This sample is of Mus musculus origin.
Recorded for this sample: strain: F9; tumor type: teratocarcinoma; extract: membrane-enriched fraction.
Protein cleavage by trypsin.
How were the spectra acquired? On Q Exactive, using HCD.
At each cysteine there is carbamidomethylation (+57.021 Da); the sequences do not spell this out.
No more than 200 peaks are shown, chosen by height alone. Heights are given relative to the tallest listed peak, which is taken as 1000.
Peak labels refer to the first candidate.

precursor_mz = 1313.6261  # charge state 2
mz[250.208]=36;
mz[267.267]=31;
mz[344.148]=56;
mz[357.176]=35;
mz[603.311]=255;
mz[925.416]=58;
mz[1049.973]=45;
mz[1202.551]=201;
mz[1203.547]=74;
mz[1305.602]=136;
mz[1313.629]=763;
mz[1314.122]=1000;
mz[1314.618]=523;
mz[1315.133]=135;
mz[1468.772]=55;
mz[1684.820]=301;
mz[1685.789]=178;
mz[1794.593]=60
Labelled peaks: 1684.820 is y17, 603.311 is y7, 1202.551 is y13, 1203.547 is y13+i, 925.416 is b8-NH3, 344.148 is b3, 357.176 is int. ELN
Matches: {"DVELNELEPEKQPMNAADGAAAGEK": "60%"}
Measured neutral mass: 2625.238 Da